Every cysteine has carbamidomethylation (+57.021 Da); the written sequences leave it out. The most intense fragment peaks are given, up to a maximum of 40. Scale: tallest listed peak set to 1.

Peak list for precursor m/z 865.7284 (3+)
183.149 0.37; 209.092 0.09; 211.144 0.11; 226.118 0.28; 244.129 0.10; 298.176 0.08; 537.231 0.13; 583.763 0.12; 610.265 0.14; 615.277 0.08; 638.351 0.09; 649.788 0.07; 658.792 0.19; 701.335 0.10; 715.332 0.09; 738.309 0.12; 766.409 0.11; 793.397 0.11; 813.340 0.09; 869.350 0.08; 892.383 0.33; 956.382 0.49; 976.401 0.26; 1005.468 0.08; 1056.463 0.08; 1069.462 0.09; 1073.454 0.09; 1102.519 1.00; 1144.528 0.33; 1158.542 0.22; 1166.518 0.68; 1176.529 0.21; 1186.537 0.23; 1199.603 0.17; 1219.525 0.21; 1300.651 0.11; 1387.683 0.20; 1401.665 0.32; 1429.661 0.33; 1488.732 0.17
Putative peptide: DKPDEERGEYPIPISMTEEM(+15.99)GR, probability 0.90
Chemical formula: C108H171N29O41S2; Theoretical neutral mass: 2594.1629 Da; Error: +0.2 ppm; Cleavages seen: 9 of 21; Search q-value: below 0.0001; Protein's organism: Flavobacterium johnsoniae; Precursor neutral mass: 2594.163 Da; Stretches of unproven order: D1-K2, P3-E9, T17-R22
Assigned peaks:
183.149 0.37 [PI-CO internal]; 209.092 0.09 [unassigned]; 211.144 0.11 [PI internal]; 226.118 0.28 [b(2)-H2O]; 244.129 0.10 [b(2)]; 298.176 0.08 [PIS internal]; 537.231 0.13 [unassigned]; 583.763 0.12 [y(10)++]; 610.265 0.14 [b(10)++]; 615.277 0.08 [unassigned]; 638.351 0.09 [unassigned]; 649.788 0.07 [b(11)-H2O++]; 658.792 0.19 [b(11)++]; 701.335 0.10 [unassigned]; 715.332 0.09 [b(12)++]; 738.309 0.12 [y(6)]; 766.409 0.11 [unassigned]; 793.397 0.11 [unassigned]; 813.340 0.09 [unassigned]; 869.350 0.08 [y(7)]; 892.383 0.33 [y(8)-CH4SO]; 956.382 0.49 [y(8)]; 976.401 0.26 [unassigned]; 1005.468 0.08 [y(9)-CH4SO]; 1056.463 0.08 [b(9)]; 1069.462 0.09 [y(9)]; 1073.454 0.09 [unassigned]; 1102.519 1.00 [y(10)-CH4SO]; 1144.528 0.33 [y(20)-CH4SO++]; 1158.542 0.22 [unassigned]; 1166.518 0.68 [y(10)]; 1176.529 0.21 [y(20)++]; 1186.537 0.23 [unassigned]; 1199.603 0.17 [unassigned]; 1219.525 0.21 [b(10)]; 1300.651 0.11 [unassigned]; 1387.683 0.20 [unassigned]; 1401.665 0.32 [a(12)]; 1429.661 0.33 [b(12)]; 1488.732 0.17 [unassigned]

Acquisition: In terms of species, the sample is from Flavobacterium johnsoniae UW101. Experimental condition: strain: UW101; extract: SDS-PAGE gel bands, trypsin digest. The proteins underwent trypsin digestion. Instrument used: Orbitrap Fusion Lumos.